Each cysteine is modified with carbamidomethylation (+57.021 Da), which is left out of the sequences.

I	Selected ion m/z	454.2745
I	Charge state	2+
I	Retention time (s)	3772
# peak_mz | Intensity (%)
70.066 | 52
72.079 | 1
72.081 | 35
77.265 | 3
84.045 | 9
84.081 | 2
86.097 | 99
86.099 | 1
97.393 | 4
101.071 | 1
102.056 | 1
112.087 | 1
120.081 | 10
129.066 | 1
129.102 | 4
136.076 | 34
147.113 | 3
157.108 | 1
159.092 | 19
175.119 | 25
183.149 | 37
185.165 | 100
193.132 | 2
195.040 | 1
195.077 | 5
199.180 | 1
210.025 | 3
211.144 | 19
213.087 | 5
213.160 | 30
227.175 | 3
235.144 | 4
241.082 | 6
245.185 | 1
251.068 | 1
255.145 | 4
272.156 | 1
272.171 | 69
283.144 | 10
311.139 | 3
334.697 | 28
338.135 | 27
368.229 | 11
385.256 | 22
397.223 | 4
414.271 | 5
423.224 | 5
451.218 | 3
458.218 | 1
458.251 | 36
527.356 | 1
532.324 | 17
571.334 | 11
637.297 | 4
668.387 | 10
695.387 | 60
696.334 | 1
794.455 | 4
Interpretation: LVYFPIR (95%)
Chemical formula: C46H70N10O9
Calculated monoisotopic mass: 906.5327 Da
Precursor error: +1.9 ppm
Explained intensity: 66%
Backbone bonds with an ion: 5 of 6
Protein: Glutathione S-transferase (PLOB_00001182, A0ABN8Q261)
Organism: Porites lobata
Order not fixed by the main ion series: P5-I6
Peak labels:
| m/z | ion |
|---|---|
| 70.066 | immonium P |
| 72.081 | immonium V |
| 86.097 | immonium L/I |
| 112.087 | immonium R-NH3 |
| 120.081 | immonium F |
| 136.076 | immonium Y |
| 157.108 | y1-H2O |
| 175.119 | y1 |
| 183.149 | internal-PI-CO |
| 185.165 | a2 |
| 211.144 | internal-PI |
| 213.160 | b2 |
| 283.144 | internal-YF-CO |
| 311.139 | internal-YF |
| 368.229 | y3-NH3 |
| 385.256 | y3 |
| 532.324 | y4 |
| 695.387 | y5 |
| 794.455 | y6 |

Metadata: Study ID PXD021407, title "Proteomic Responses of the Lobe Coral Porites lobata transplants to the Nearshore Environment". The material is from Porites lobata. Sample details: material: coral fragment; extract: host S9 post-mitochondrial protein fraction, tryptic digest. Peptides were produced with trypsin as the protease. Spectra were recorded on Q Exactive using HCD fragmentation.